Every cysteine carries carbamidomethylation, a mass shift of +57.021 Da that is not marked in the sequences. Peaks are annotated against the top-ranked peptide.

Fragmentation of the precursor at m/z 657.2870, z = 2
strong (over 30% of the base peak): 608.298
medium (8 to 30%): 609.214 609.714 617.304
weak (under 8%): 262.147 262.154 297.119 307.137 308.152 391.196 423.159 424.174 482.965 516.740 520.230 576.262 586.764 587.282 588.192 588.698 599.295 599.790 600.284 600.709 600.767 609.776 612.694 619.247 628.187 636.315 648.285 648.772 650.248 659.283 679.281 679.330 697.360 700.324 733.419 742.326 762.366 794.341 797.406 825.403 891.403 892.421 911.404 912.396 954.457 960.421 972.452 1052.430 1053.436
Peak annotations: y2 +SR at 262.154, y3 +E at 391.196, y4 +E at 520.230, y6 +LE at 762.366, y7 +E at 891.403, b6 at 794.341, b8 +EE at 1052.430, y8-H3PO4 at 960.421, b7-H3PO4 at 825.403, b8-H3PO4 at 954.457, prec-H3PO4++ at 608.298, prec-H2O++ at 648.285, prec-NH3++ at 648.772, b8 iso1 at 1053.436
Candidate peptides:
#1 RVS[Phospho]ELEEESR (confidence 99%)
Molecular formula: C49H85N16O24P; Monoisotopic mass: 1312.5660 Da; Precursor mass error: -5.0 ppm; Intensity explained: 58%; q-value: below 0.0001; Organism: Homo sapiens

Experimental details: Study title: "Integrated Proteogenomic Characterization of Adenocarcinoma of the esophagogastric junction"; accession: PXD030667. The sample analysed here came from Homo sapiens. The digest was prepared with trypsin. Instrument = autoflex.